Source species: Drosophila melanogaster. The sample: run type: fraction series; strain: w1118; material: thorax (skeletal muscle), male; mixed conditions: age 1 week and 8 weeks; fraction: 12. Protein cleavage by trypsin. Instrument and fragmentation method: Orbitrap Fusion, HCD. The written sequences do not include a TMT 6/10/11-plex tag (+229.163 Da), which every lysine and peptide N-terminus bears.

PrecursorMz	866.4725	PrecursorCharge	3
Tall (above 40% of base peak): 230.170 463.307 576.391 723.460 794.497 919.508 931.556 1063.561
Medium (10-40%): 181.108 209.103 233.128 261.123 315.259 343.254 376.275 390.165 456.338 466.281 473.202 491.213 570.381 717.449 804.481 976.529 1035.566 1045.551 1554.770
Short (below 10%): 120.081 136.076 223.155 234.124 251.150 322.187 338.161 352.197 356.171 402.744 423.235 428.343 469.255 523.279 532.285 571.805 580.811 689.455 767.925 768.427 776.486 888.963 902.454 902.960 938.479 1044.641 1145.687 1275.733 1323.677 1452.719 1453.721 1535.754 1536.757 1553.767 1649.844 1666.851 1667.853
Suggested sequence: LINFSDGSPYETLHAFISK
Estimated confidence: confident, 99%
Other contenders: none
Molecular formula: C115[13C]8H187N25[15N]2O34
Calculated mass: 2596.3943 Da
Matched intensity: 93%
Source protein: Dynein heavy chain, cytoplasmic (Dhc64C, P37276)
Identified fragments: y(1) = 376.275 | y(2) = 463.307 | y(3) = 576.391 | y(4) = 723.460 | y(5) = 794.497 | y(6) = 931.556 | y(6)^2+ = 466.281 | y(7) = 1044.641 | y(8) = 1145.687 | y(11)^2+ = 767.925 | b(1) = 343.254 | b(2) = 456.338 | b(3) = 570.381 | b(4) = 717.449 | b(5) = 804.481 | b(6) = 919.508 | b(7) = 976.529 | b(8) = 1063.561 | b(10) = 1323.677 | b(11) = 1452.719 | b(12) = 1553.767 | b(13) = 1666.851 | b(14)^2+ = 902.454 | y(2)-18^2+ = 223.155 | y(5)-18 = 776.486 | b(8)-18 = 1045.551 | b(12)-18 = 1535.754 | a(1) = 315.259 | a(2) = 428.343 | a(4) = 689.455 | a(8) = 1035.566 | internal HA-28 = 181.108 | internal HA = 209.103 | internal PY-28 = 233.128 | internal LH = 251.150 | internal PY = 261.123 | internal LHA = 322.187 | internal TLH = 352.197 | internal HAF = 356.171 | internal PYE = 390.165 | internal TLHA = 423.235 | internal LHAF = 469.255 | internal PYET = 491.213 | F immonium = 120.081 | Y immonium = 136.076 | tag ion = 230.170 | y(11)^2+ isotope = 768.427 | b(11) isotope = 1453.721 | b(12)-18 isotope = 1536.757 | b(12) isotope = 1554.770 | b(13) isotope = 1667.853